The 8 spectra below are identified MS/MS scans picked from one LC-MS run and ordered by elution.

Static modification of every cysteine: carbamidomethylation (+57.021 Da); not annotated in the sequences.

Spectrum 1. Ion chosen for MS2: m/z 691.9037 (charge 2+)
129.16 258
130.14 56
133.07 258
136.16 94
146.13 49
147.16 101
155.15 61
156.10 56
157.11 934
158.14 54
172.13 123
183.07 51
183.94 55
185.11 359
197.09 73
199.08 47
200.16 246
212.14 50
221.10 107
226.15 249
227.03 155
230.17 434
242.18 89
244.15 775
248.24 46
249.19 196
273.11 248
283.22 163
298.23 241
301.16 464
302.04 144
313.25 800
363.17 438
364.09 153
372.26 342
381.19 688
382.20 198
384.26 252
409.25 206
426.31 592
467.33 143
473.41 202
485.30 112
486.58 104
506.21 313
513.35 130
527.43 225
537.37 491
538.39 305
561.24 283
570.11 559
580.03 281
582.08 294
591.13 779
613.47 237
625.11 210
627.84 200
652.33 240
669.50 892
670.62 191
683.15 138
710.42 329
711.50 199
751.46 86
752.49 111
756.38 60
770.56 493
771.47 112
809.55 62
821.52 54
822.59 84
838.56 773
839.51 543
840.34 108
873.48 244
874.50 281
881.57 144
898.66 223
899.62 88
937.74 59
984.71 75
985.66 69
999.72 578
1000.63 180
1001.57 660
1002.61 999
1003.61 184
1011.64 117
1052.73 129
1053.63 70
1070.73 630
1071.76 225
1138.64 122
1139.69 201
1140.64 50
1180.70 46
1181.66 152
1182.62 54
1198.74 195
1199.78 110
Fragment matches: 129.16: y1-H2O, 147.16: y1, 157.11: a2, 185.11: b2, 226.15: y2-H2O, 244.15: y2, 313.25: b3, 372.26: y3, 384.26: b4, 467.33: b5-H2O, 473.41: y4, 485.30: b5, 613.47: b6, 669.50: y6, 670.62: y6 isotope, 683.15: prec-H2O++, 752.49: y7-H2O, 770.56: y7, 771.47: y7 isotope, 881.57: y8-NH3, 898.66: y8, 899.62: y8 isotope, 999.72: y9, 1000.63: y9 isotope, 1011.64: b10, 1070.73: y10, 1071.76: y10 isotope, 1139.69: b11, 1140.64: b11 isotope, 1180.70: y11-H2O, 1181.66: y11-NH3, 1182.62: y11-NH3 isotope, 1198.74: y11, 1199.78: y11 isotope
Proposed peptides:
  AIQATQTPVTKPK (99%)
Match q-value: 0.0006; Protein match: Rhodanese domain-containing protein (FOXG_17741, A0A0J9UG34); Organism: Fusarium oxysporum

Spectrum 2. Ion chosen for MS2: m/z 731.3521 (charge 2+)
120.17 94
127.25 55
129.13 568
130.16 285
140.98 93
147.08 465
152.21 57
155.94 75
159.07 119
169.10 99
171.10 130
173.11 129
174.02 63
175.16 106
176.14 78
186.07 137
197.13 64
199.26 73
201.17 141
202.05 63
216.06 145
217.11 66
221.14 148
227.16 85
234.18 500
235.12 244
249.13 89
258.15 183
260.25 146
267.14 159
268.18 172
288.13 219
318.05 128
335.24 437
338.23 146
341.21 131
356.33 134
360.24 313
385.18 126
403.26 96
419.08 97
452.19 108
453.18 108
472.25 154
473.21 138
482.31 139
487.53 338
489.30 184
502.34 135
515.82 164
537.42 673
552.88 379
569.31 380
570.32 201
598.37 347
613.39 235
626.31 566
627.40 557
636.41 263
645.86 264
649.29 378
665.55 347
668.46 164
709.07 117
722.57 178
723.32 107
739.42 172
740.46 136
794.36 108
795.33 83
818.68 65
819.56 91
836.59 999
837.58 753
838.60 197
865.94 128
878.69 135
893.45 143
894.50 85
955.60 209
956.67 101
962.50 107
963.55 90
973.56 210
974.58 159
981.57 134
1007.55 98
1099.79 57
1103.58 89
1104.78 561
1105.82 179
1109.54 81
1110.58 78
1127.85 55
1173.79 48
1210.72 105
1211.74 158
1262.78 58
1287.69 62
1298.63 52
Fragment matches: 120.17: F immonium, 129.13: y1-H2O, 147.08: a2 or y1, 175.16: b2, 234.18: y2, 335.24: y3, 360.24: b4, 472.25: b5-NH3, 482.31: y4, 487.53: y9++, 489.30: b5, 569.31: y5, 626.31: b6, 668.46: y6, 722.57: prec-H2O++, 739.42: y7, 794.36: b8, 836.59: y8, 893.45: b9, 894.50: b9 isotope, 962.50: b10-H2O, 973.56: y9, 974.58: y9 isotope, 1109.54: b11-H2O, 1173.79: y11, 1298.63: b13-NH3
Proposed peptides:
  SSNAEHPAVSFTSK (99%)
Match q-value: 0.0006; Protein match: Endonuclease/exonuclease/phosphatase domain-containing protein (FOXG_06166, A0A0J9UWP0); Organism: Fusarium oxysporum

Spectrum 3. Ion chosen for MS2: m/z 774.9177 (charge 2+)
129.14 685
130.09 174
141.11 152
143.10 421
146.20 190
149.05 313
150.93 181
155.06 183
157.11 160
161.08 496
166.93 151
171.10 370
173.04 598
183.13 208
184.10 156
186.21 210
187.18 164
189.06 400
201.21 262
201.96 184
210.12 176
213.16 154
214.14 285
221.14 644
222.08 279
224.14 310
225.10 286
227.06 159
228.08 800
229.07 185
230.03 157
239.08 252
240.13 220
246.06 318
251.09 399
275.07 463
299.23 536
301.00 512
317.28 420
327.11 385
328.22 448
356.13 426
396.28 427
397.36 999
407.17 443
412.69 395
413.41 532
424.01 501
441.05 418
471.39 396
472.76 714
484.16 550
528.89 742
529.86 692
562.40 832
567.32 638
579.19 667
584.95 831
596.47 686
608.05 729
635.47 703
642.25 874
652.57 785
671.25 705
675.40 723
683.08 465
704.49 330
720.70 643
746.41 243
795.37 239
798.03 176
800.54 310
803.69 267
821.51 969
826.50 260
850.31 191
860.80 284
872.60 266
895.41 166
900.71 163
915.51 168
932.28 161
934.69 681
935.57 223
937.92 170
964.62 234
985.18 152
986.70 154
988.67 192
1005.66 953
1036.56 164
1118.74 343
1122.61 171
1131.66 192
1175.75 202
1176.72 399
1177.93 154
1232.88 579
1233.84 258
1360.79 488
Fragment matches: 189.06: b2, 246.06: b3, 299.23: b4-H2O, 317.28: b4, 397.36: y3, 635.47: y5, 652.57: y12++, 821.51: y6, 934.69: y7, 935.57: y7 isotope, 988.67: y8-NH3, 1005.66: y8, 1118.74: y9, 1175.75: y10, 1232.88: y11, 1233.84: y11 isotope, 1360.79: y13
Proposed peptides:
  STGAGGLAIWTHHLK (99%)
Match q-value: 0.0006; Protein match: FAD-binding PCMH-type domain-containing protein (FOXG_04049, A0A0J9UMM2); Organism: Fusarium oxysporum

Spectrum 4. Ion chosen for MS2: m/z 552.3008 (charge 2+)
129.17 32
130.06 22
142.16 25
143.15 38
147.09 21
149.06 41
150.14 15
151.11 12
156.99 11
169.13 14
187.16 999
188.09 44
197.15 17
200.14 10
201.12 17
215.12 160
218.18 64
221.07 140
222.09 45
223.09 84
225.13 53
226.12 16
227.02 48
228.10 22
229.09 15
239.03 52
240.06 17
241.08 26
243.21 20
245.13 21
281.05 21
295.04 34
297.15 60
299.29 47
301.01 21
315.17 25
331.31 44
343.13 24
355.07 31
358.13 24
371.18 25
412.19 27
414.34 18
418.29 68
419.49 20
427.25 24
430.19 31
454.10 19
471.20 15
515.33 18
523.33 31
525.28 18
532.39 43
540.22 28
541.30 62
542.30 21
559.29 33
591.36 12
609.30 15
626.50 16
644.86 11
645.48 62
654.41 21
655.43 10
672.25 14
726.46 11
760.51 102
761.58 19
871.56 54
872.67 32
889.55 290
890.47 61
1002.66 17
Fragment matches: 129.17: y1-H2O, 147.09: y1, 187.16: a2, 215.12: b2, 218.18: y2, 331.31: y3, 418.29: y4, 532.39: y5, 645.48: y6, 760.51: y7, 761.58: y7 isotope, 871.56: y8-H2O, 872.67: y8-H2O isotope, 889.55: y8, 890.47: y8 isotope
Proposed peptides:
  TLEDLNSIAK (99%)
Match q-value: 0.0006; Protein match: Peptide hydrolase (FOXG_02417, A0A0J9UEX1); Organism: Fusarium oxysporum

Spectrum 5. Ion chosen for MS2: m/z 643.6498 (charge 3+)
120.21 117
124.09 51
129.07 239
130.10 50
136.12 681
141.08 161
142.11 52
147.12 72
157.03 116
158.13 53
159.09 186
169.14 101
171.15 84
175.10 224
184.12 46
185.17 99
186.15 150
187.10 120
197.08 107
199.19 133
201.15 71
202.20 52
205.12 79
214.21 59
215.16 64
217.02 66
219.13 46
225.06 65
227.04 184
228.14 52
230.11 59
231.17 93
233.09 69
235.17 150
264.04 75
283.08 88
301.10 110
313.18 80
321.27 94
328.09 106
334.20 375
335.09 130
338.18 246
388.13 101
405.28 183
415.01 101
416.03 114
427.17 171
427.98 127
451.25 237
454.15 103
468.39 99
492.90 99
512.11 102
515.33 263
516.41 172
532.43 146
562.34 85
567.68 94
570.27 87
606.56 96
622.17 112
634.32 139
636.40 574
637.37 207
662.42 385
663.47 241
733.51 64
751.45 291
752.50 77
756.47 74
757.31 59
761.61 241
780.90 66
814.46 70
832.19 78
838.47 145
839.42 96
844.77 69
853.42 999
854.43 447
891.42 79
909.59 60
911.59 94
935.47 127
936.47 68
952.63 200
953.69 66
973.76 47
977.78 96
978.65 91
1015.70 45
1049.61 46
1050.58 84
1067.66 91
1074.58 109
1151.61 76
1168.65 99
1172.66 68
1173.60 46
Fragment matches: 120.21: F immonium, 136.12: Y immonium, 169.14: b2-NH3, 175.10: y1, 186.15: b2, 301.10: b3, 338.18: y2, 451.25: y3, 515.33: b5, 562.34: y4-NH3, 634.32: y11++, 636.40: y5, 637.37: y5 isotope, 662.42: b6, 751.45: y6, 752.50: y6 isotope, 761.61: b7, 838.47: y7, 839.42: y7 isotope, 935.47: y8-NH3, 936.47: y8-NH3 isotope, 952.63: y8, 953.69: y8 isotope, 1067.66: y9, 1168.65: y10
Proposed peptides:
  KGDTLFVTDNSDGQLYR (99%)
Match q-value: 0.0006; Protein match: Trichothecene biosynthesis protein (FOXG_10792, A0A0J9VIP8); Organism: Fusarium oxysporum

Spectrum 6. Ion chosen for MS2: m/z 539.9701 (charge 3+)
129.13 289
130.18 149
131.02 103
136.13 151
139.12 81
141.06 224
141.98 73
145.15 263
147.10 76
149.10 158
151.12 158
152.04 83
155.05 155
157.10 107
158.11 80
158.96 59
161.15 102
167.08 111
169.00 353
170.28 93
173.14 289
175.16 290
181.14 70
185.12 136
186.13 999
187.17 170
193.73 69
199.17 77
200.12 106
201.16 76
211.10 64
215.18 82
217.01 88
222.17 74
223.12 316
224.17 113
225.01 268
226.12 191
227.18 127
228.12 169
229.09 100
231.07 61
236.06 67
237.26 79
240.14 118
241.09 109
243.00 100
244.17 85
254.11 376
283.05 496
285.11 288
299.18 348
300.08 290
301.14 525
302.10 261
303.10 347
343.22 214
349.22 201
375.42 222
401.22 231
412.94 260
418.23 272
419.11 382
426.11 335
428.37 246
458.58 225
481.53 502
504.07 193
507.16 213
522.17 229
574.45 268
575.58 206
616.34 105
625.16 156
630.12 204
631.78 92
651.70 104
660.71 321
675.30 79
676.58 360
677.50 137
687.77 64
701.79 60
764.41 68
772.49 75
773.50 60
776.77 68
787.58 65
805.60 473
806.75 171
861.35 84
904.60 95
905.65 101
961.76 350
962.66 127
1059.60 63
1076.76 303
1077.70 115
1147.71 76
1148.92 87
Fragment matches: 175.16: y1, 186.13: b2, 299.18: b3, 401.22: y3, 481.53: y8++, 574.45: y10++, 625.16: y11++, 660.71: y12++, 676.58: y5, 677.50: y5 isotope, 787.58: y6-H2O, 805.60: y6, 806.75: y6 isotope, 904.60: y7, 961.76: y8, 962.66: y8 isotope, 1059.60: y9-NH3, 1076.76: y9, 1077.70: y9 isotope, 1147.71: y10
Proposed peptides:
  ANIATADGVEFKLLR (99%)
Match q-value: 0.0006; Protein match: Pyrroloquinoline quinone-dependent pyranose dehydrogenase beta-propeller domain-containing protein (FOXG_13063, A0A0J9VTP9); Organism: Fusarium oxysporum

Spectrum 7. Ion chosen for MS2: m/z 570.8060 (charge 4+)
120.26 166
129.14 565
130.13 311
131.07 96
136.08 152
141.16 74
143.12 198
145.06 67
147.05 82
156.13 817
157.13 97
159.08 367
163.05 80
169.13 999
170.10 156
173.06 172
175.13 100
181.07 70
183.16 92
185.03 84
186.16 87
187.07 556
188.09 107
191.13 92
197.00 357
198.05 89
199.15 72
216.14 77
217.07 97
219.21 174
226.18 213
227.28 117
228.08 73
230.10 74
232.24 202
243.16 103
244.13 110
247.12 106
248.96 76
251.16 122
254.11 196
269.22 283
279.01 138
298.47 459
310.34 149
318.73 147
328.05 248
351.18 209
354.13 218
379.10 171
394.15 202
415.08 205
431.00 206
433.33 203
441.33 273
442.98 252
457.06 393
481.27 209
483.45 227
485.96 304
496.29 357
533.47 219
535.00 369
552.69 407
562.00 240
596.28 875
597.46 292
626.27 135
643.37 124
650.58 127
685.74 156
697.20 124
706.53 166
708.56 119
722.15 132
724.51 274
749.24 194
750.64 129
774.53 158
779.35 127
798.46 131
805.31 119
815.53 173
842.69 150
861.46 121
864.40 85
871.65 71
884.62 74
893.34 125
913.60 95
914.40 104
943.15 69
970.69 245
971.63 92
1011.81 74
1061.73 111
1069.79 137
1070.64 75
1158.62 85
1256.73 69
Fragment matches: 120.26: F immonium, 156.13: y1, 159.08: W immonium, 169.13: b2-H2O, 187.07: b2, 251.16: y2-H2O, 269.22: y2, 481.27: y4-H2O, 485.96: y8++, 496.29: b5, 596.28: y5, 685.74: y11++, 724.51: y6, 779.35: b14++, 842.69: y14++, 970.69: y8, 971.63: y8 isotope, 1069.79: y9, 1070.64: y9 isotope
Proposed peptides:
  EGLPVTADKNWVFVKPTELH (99%)
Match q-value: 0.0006; Protein match: Phosphorylcholine phosphatase (FOXG_09820, A0A0J9VDR3); Organism: Fusarium oxysporum

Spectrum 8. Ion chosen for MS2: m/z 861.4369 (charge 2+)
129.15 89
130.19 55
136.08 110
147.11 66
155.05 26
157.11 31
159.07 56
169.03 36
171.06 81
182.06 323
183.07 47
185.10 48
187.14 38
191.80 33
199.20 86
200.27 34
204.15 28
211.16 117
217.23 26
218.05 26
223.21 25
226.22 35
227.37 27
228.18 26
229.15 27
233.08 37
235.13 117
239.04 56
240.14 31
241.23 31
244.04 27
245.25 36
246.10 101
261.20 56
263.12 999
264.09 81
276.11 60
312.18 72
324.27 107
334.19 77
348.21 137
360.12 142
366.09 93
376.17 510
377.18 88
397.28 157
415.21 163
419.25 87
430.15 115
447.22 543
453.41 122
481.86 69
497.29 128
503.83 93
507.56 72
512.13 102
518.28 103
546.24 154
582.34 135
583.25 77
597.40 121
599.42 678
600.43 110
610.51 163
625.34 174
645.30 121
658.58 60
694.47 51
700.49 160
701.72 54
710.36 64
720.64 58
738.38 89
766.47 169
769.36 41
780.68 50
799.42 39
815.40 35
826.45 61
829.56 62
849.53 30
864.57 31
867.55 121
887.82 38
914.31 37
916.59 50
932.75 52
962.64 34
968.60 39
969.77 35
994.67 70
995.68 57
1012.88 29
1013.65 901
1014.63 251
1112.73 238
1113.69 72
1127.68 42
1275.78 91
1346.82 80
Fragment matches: 129.15: y1-H2O, 136.08: Y immonium, 147.11: y1, 235.13: a2, 245.25: b2-H2O, 246.10: b2-NH3, 263.12: b2, 276.11: y2, 348.21: a3, 376.17: b3, 377.18: b3 isotope, 415.21: y7++, 419.25: a4, 447.22: b4, 582.34: a5, 599.42: y5, 600.43: y5 isotope, 700.49: y6, 829.56: y7, 916.59: y8, 1013.65: y9, 1014.63: y9 isotope, 1112.73: y10, 1113.69: y10 isotope, 1275.78: y11, 1346.82: y12
Proposed peptides:
  DM[Oxidation]IAYVPSETPLIEK (99%)
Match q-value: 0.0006; Protein match: chitinase (FOXG_10748, A0A0J9VHJ3); Organism: Fusarium oxysporum

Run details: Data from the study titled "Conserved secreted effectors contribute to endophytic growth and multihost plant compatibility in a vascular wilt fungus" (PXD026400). The sample is from Fusarium oxysporum f. sp. lycopersici 4287. Sample details: strain: 4287; extract: secreted proteins, 3 kDa cutoff concentrate, in-gel trypsin digest. Proteolysis was carried out with trypsin. Acquisition instrument: LTQ Orbitrap Elite. Fragment tolerance: 0.5 m/z.